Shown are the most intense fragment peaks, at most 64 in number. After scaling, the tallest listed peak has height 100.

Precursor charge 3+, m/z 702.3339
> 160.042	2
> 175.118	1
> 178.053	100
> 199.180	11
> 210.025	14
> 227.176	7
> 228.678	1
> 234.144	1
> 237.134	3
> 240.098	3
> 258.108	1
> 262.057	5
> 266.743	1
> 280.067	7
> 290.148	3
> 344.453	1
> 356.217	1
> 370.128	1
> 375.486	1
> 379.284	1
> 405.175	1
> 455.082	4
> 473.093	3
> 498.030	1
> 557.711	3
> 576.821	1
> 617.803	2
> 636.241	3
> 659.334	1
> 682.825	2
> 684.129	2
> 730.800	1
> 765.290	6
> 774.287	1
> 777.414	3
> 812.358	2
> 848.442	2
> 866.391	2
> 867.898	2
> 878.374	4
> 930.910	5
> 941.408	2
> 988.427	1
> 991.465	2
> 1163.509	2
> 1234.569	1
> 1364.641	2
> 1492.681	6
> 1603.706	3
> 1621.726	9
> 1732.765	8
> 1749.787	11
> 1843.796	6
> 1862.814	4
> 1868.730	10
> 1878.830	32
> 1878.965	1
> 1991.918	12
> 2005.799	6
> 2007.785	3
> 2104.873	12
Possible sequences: {"ILEQEEEEEQAGKTGEASK": "99%"}
Molecular formula: C86H141N23O38 | Mass error: -0.4 ppm | Intensity explained: 34% | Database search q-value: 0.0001 | Protein: Serrate RNA effector molecule homolog (Srrt, Q99MR6) | Location: 267-285 | Species: Mus musculus | Neutral mass: 2103.980 Da | Stretches of unproven order: E8-Q10, G12-A17, S18-K19
Explained peaks: a2 at 199.18 | b2 at 227.18 | y2 at 234.14 | internal GEA-H2O at 240.10 | internal GEA at 258.11 | b3 at 356.22 | y12++ at 617.80 | y8 at 777.41 | y9 at 848.44 | y16-H2O++ at 866.39 | y17-H2O++ at 930.91 | y14 at 1492.68 | y15-H2O at 1603.71 | y15 at 1621.73 | y16-NH3 at 1732.77 | y16 at 1749.79 | y17 at 1878.83 | y18 at 1991.92

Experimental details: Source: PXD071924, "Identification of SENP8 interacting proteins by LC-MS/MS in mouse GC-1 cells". Sample: Mus musculus. The protease here was trypsin. Run on Orbitrap Fusion Lumos. Fragment m/z values are singly charged equivalents where a charge could be assigned, and as recorded otherwise.